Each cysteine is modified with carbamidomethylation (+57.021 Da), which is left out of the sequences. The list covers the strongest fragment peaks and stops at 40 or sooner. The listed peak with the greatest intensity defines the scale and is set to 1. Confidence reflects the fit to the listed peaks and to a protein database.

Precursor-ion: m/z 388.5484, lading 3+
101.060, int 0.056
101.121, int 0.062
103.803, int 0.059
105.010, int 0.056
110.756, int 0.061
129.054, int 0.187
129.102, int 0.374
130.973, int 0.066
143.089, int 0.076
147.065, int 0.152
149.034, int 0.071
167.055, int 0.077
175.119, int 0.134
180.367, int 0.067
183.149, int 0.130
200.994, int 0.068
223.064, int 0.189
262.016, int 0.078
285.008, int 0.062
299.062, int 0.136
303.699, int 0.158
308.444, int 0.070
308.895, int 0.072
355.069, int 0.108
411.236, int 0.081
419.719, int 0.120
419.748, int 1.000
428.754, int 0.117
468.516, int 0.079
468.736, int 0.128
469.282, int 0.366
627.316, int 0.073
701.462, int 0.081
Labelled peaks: 419.748 (y7-H3PO4 2+), 469.282 (y8-H3PO4 2+), 175.119 (y1), 468.736 (y7 2+), 411.236 (y6 2+)
Top candidate: KVDVPT[+79.9663]RLR [0.95]
Chemical formula: C47H87N16O16P | Share of listed intensity explained: 37% | Backbone bonds with an ion: 3 of 8 | Neutral mass: 1162.623 Da | Stretches of unproven order: K1-V2, V4-L8

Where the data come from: The biological material was derived from Homo sapiens. Sample conditions: material: cultured cells (cell line). Acquired on Q Exactive HF.